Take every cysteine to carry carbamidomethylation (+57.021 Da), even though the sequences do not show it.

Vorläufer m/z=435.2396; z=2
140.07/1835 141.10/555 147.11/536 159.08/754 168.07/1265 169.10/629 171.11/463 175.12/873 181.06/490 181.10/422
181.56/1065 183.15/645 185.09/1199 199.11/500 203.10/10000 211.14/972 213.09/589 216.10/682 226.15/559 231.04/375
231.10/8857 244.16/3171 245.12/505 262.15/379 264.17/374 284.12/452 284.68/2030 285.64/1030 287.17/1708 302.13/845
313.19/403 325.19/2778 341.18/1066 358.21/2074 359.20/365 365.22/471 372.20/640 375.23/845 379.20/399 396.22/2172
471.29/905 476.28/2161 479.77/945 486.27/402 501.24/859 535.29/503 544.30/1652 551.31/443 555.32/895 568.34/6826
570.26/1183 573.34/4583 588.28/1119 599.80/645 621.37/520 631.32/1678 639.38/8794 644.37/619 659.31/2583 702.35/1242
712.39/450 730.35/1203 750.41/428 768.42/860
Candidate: TEAPLNPK (prob. 99%)
Modifications: none
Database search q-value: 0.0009
Cleavage: one end was not made by the enzyme
Order not fixed by the main ion series: none
Labelled peaks: 147.11 y1, 244.16 y2, 358.21 y3, 471.29 y4, 568.34 y5, 284.68 y5²⁺, 639.38 y6, 768.42 y7, 231.10 b2, 302.13 b3, 226.15 y2-H2O, 341.18 y3-NH3, 551.31 y5-NH3, 750.41 y7-H2O, 213.09 b2-H2O, 284.12 b3-H2O, 203.10 a2, 141.10 internal AP-CO, 169.10 internal AP, 183.15 internal PL-CO, 211.14 internal PL, 325.19 internal PLN, 396.22 internal APLN

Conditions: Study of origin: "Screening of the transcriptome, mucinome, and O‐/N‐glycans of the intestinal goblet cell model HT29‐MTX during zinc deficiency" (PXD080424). Source species: Homo sapiens. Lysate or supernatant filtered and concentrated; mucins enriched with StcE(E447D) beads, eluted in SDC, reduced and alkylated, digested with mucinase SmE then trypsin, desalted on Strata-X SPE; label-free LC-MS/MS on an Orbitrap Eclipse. Digestion protease: trypsin. Spectra were acquired by HCD fragmentation; the instrument was Orbitrap Eclipse.